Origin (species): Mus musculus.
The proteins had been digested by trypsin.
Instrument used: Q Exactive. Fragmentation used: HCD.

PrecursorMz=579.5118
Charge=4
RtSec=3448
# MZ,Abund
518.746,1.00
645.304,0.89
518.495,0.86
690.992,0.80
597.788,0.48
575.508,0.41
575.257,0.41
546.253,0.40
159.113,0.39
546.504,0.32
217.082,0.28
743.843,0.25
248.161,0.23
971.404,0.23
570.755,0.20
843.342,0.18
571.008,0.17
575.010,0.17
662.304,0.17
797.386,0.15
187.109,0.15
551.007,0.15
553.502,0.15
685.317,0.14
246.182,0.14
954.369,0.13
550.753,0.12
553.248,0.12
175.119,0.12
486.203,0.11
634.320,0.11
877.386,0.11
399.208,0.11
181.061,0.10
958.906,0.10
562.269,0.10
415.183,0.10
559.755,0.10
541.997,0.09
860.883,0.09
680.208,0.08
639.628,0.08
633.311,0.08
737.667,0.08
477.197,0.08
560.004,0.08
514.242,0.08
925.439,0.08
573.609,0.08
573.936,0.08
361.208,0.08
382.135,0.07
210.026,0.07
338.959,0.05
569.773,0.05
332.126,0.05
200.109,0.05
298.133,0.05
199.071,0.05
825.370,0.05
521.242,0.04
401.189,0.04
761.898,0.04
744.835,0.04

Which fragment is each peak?
175.119 → y1
200.109 → y3²⁺
217.082 → a2
298.133 → b5²⁺
382.135 → b3
399.208 → y3
415.183 → b7²⁺
518.495 → y16⁴⁺
518.746 → y16⁴⁺ 13C
550.753 → y17⁴⁺
551.007 → y17⁴⁺ 13C
562.269 → y4
575.010 → parent-H2O⁴⁺
575.257 → parent-NH3⁴⁺
575.508 → parent-NH3⁴⁺ 13C
597.788 → y9²⁺
633.311 → y5
645.304 → y15³⁺
662.304 → y10²⁺
690.992 → y16³⁺
743.843 → y11²⁺
825.370 → y12²⁺
860.883 → y13²⁺
877.386 → b14²⁺
958.906 → b15²⁺

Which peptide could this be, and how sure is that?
{"DEHGRAYYEFREEAYHSR": "confident"}